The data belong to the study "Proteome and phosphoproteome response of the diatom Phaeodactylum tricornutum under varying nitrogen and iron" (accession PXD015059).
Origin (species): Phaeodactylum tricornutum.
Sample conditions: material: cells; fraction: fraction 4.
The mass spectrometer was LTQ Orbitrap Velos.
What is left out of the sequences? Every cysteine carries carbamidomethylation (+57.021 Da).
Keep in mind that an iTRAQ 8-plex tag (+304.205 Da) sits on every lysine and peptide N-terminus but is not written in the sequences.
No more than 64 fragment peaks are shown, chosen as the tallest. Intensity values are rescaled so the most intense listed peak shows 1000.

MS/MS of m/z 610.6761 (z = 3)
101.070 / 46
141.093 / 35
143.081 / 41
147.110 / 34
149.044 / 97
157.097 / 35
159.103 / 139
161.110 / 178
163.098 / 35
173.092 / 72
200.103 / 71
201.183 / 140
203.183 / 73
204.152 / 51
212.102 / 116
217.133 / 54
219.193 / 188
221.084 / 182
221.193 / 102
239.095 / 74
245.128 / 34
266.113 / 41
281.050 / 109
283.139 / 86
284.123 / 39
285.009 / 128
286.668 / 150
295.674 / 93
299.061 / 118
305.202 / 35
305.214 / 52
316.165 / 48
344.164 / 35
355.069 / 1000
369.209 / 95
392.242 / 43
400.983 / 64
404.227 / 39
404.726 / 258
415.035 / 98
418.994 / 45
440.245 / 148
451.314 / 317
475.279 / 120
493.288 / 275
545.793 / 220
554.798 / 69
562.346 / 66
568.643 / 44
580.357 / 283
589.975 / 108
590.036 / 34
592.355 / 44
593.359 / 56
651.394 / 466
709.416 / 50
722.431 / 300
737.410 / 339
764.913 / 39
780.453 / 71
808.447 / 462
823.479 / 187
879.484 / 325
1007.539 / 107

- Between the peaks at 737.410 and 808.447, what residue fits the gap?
  They sit 71.037 apart, and that matches alanine (A) (residue mass 71.037).

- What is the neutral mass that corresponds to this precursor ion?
  Subtract 1.00728 from the m/z and multiply the result by 3: 1829.006 Da.

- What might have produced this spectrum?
  STPFAAQTAAEK - high

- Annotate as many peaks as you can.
  imm Q at 101.070, intact tag at 305.214, PFA internal at 316.165, b1 at 392.242, y1 at 451.314, b2-H2O at 475.279, b2 at 493.288, a3 at 562.346, y2 at 580.357, y3 at 651.394, a4 at 709.416, y4 at 722.431, b4 at 737.410, a5 at 780.453, b5 at 808.447, y5 at 823.479, b6 at 879.484, b7 at 1007.539

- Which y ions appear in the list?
  y1, y2, y3, y4 and y5.

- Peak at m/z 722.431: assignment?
  Peak at m/z 722.431, assigned y4: the last 4 residues (AAEK), charge 1+.

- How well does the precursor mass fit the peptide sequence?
  Since the calculated m/z is 610.6788, the error works out to -4.3 ppm.